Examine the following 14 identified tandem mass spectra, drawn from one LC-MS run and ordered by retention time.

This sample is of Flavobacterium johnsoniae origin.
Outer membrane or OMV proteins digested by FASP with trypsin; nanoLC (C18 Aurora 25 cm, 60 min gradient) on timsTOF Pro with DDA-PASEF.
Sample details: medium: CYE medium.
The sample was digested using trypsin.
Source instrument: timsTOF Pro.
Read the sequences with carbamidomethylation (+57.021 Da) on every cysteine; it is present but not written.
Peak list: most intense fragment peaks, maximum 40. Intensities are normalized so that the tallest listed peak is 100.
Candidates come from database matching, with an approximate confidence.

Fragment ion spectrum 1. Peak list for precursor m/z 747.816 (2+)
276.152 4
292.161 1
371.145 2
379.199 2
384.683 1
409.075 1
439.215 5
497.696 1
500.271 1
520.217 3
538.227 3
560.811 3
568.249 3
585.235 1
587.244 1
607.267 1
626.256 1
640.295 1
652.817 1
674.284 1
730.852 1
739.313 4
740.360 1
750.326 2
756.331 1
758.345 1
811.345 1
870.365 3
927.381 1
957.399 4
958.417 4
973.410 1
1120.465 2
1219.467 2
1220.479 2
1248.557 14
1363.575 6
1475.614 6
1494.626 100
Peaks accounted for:
  276.152 y2 +KE
  439.215 y3 +Y
  756.331 y6 +MGE
  957.399 y8 +SN
  1120.465 y9 +Y
  1248.557 y10 +K
  1363.575 y11 +D
  538.227 b4
  739.313 b6 +SN
  870.365 b7 +M
  927.381 b8 +G
  1219.467 b10 +EY
  674.284 b11++ +K
  520.217 b4-H2O
  607.267 b5-H2O
  1494.626 precursor
  379.199 internal-KYS
  1220.479 b10 isotope
Top hit: MDKYSNMGEYKE - near certain
Mods: none
Chemical formula: C63H95N15O23S2

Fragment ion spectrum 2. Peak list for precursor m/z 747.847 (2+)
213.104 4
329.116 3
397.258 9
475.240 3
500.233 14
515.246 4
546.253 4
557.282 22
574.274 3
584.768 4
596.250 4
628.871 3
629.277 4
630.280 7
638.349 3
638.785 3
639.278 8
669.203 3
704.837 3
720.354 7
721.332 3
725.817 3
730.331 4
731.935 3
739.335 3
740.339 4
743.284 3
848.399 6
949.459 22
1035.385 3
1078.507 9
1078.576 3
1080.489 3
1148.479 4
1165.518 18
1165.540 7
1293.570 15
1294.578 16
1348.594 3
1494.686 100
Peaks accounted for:
  397.258 y3 +HIK
  557.282 y4 +C
  720.354 y5 +Y
  949.459 y7 +TQ
  475.240 y7++
  1078.507 y8 +E
  1165.540 y9 +S
  1294.578 y10 +E
  1348.594 b11
  574.274 y9-H2O++
  638.785 y10-H2O++
  639.278 y10-NH3++
  629.277 b6-H2O
  739.335 precursor-NH3++
Top hit: SLESETQYCHIK - near certain
Mods: only the fixed ones
Chemical formula: C63H99N17O23S

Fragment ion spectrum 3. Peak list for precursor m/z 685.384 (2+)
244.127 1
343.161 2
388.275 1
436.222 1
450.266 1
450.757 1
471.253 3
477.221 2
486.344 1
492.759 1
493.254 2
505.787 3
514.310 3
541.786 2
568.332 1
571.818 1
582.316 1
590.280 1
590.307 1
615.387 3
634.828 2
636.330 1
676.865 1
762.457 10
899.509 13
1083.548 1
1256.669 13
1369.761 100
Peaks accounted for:
  486.344 y4
  615.387 y5 +E
  762.457 y6 +F
  899.509 y7 +H
  450.266 y7++
  514.310 y8++ +K
  571.818 y9++ +D
  1256.669 y10 +N
  343.161 b3 +IND
  471.253 b4 +K
  541.786 b9++
  505.787 y8-NH3++
  590.307 b5-H2O
  676.865 precursor-NH3++
  1369.761 precursor
Top hit: INDKHFEVVIR - near certain
Mods: none
Chemical formula: C62H100N18O17

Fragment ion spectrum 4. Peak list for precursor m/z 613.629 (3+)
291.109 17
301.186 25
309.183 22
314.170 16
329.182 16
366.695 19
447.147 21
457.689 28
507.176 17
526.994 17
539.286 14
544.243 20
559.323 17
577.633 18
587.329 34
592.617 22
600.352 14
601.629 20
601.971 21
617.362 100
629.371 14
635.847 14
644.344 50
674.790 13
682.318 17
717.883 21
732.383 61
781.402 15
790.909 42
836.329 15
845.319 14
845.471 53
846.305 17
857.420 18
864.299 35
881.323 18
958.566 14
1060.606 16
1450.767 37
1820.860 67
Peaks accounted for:
  617.362 y6
  309.183 y6++
  732.383 y7 +D
  366.695 y7++
  845.471 y8 +L
  958.566 y9 +I
  587.329 y12++ +GGT
  644.344 y13++ +N
  1450.767 y14 +Y
  881.323 b9
  635.847 y13-NH3++
  781.402 y15-H2O++
  864.299 b9-NH3
  329.182 internal-GGTI
Top hit: DGSEYNGGTILDPTSGKK - very likely
Mods: none
Chemical formula: C77H123N21O31

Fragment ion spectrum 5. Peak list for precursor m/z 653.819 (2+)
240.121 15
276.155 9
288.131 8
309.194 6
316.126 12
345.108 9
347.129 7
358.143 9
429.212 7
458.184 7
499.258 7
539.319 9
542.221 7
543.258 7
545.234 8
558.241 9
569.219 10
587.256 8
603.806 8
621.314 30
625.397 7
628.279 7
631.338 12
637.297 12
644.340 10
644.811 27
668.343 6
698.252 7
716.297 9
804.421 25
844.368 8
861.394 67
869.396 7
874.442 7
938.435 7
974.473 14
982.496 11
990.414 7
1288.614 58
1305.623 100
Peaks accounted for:
  276.155 y2 +EK
  631.338 y5 +NQL
  861.394 y7 +DD
  974.473 y8 +I
  844.368 y7-NH3
  316.126 b3-NH3
  429.212 b4-NH3
  543.258 b5-H2O
  644.811 precursor-H2O++
Top hit: QGFIDDNQLEK - very likely
Mods: none
Chemical formula: C56H87N15O21

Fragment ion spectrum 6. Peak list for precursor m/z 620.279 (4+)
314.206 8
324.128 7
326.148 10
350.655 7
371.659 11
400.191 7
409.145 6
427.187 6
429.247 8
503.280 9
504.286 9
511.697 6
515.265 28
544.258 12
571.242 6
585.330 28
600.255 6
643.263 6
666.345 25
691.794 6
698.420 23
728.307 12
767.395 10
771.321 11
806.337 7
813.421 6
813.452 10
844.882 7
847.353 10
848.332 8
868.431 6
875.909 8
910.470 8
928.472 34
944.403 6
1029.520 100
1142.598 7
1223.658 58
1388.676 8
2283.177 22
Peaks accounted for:
  503.280 y4
  666.345 y5 +Y
  767.395 y6 +T
  868.431 y7 +T
  875.909 y15++
  728.307 b6
  643.263 b11++
  691.794 b12++ +P
  571.242 b15+++ +NNT
  944.403 b8-H2O
  847.353 b15-H2O++
Top hit: AENHEFSFEGHPNNTTYDQLK - very likely
Mods: none
Chemical formula: C108H152N30O38
Probable second peptide in the scan: VLTNDLGVNPAK (2+, m/z 620.85): b3 314.206, y4 429.247, y7 698.420, y8 813.452

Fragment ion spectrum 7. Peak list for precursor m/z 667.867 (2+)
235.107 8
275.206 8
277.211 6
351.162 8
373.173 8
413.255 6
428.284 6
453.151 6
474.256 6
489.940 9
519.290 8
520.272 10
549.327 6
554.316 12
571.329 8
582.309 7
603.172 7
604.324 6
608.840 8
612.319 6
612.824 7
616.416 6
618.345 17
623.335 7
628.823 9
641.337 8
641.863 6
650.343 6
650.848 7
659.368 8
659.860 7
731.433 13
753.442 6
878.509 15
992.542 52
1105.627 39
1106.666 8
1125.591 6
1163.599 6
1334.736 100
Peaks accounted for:
  275.206 y2 +KK
  618.345 y5 +VED
  731.433 y6 +I
  878.509 y7 +F
  992.542 y8 +N
  1105.627 y9 +I
  608.840 y10-NH3++
  659.368 precursor-NH3++
  1334.736 precursor
  373.173 internal-EDK
Top hit: TQINFIVEDKK - near certain
Mods: none
Chemical formula: C60H99N15O19

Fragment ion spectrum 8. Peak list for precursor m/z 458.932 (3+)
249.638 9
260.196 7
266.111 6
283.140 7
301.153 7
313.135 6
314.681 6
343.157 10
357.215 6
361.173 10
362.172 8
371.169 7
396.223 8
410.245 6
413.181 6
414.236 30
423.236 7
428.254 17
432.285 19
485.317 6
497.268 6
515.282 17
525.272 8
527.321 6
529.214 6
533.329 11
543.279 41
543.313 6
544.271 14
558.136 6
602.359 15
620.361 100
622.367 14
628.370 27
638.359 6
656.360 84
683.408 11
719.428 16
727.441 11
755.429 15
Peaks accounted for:
  260.196 y2 +IK
  432.285 y4 +AT
  533.329 y5 +T
  620.361 y6 +S
  719.428 y7 +V
  301.153 b3 +DGK
  414.236 b4 +I
  543.279 b5 +E
  656.360 b6 +I
  755.429 b7 +V
  602.359 y6-H2O
  283.140 b3-H2O
  396.223 b4-H2O
  525.272 b5-H2O
  638.359 b6-H2O
  515.282 a5
  628.370 a6
  361.173 internal-STAT
Top hit: DGKIEIVSTATIK - near certain
Mods: none
Chemical formula: C60H107N15O21

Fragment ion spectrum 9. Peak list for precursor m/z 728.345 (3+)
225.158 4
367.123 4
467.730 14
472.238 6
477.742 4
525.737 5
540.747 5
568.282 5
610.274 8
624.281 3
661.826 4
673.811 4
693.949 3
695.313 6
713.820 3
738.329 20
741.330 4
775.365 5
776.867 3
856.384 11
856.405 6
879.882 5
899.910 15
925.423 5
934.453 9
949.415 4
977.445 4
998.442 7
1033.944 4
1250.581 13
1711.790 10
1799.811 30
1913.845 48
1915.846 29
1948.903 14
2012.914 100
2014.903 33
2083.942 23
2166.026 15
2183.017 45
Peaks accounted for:
  610.274 y5
  738.329 y7 +GA
  934.453 y9 +PV
  467.730 y9++
  1711.790 y15
  856.384 y15++
  899.910 y16++ +S
  1913.845 y17 +D
  2012.914 y18 +V
  2083.942 y19 +A
  472.238 b5
  673.811 b12++
  1948.903 y18-CH4SO
  998.442 y18-NH3++
  2183.017 precursor
Top hit: VAVDSYDDRIDPVGACVGM(ox)K - very likely
Mods: oxidation on M19
Chemical formula: C91H147N25O33S2

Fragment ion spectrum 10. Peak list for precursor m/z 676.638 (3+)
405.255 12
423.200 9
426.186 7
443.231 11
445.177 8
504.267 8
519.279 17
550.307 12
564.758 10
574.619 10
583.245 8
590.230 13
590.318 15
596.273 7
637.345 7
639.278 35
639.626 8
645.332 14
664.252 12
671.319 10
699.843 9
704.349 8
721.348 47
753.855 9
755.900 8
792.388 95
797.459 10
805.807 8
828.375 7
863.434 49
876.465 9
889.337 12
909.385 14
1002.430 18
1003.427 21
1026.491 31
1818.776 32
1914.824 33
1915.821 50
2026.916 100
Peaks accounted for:
  519.279 y4
  590.318 y5 +A
  721.348 y6 +M
  792.388 y7 +A
  863.434 y8 +A
  1026.491 y9 +Y
  671.319 y11++ +WE
  909.385 y15++
  1914.824 y16 +P
  443.231 b4
  1002.430 b8
  445.177 internal-PTMD
  1003.427 b8 isotope
  1915.821 y16 isotope
Top hit: LPTMDEWEYAAMADEKK - near certain
Mods: none
Chemical formula: C89H134N20O30S2

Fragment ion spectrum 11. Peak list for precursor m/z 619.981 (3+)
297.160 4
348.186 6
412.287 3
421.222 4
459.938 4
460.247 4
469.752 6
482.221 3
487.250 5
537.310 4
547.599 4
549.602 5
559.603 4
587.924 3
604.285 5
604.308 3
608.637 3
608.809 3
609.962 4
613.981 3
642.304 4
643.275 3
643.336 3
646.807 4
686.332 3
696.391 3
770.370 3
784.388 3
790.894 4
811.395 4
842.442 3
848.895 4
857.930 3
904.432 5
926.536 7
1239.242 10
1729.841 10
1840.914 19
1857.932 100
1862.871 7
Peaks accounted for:
  348.186 y3 +SNK
  1729.841 y14
  487.250 b4
  421.222 b7++ +PKE
  608.809 b10++ +IFD
  790.894 b13-NH3++
  613.981 precursor-H2O+++
  1857.932 precursor
Top hit: KQETPKEIFDFFSNK - very likely
Mods: none
Chemical formula: C86H128N20O26

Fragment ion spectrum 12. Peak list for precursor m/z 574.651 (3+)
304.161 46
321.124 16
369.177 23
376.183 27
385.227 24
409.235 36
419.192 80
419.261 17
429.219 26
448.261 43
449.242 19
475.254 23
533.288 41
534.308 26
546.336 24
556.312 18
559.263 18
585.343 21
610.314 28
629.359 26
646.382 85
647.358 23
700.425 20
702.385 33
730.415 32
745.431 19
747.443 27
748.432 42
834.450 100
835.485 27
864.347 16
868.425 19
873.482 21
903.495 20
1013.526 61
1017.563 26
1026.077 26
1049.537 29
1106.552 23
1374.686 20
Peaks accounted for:
  533.288 y5
  834.450 y8 +STI
  1049.537 y11 +GAS
  730.415 b7
  556.312 b5-H2O
  304.161 internal-FVG
  376.183 internal-IDF
  419.192 internal-DFVG
  475.254 internal-VIDF
Top hit: VVIDFVGASSTIDLGTK - very likely
Mods: none
Chemical formula: C77H128N18O26

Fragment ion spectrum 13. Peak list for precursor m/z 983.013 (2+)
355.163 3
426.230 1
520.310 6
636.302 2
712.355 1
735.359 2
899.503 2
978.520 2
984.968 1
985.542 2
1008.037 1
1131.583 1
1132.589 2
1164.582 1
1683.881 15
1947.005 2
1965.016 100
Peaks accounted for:
  520.310 y4
  899.503 y7 +HIE
  1131.583 y9 +TM
  1683.881 y14
  636.302 b6
  735.359 b7 +V
  1965.016 precursor
  1132.589 y9 isotope
Top hit: (pyro)-QAVPQEVVTMHIEPLYK - very likely
Mods: cyclisation to pyroglutamate on the N-terminus
Chemical formula: C90H141N21O26S

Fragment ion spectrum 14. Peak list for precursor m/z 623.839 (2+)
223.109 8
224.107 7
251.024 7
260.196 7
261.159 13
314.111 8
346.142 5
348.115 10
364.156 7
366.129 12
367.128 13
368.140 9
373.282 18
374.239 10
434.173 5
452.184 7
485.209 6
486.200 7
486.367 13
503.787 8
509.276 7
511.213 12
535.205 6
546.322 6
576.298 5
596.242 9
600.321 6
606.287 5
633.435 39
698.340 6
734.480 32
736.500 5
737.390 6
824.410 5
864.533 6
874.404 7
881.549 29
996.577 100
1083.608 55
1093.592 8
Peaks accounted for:
  260.196 y2 +LK
  373.282 y3 +I
  486.367 y4 +I
  633.435 y5 +F
  734.480 y6 +T
  881.549 y7 +F
  996.577 y8 +D
  1083.608 y9 +S
  366.129 b3 +YSD
  874.404 b7
  864.533 y7-NH3
  348.115 b3-H2O
  596.242 b5-H2O
  223.109 a2
  261.159 internal-FI
  509.276 internal-FTFI
Top hit: YSDFTFIILK - near certain
Mods: none
Chemical formula: C62H91N11O16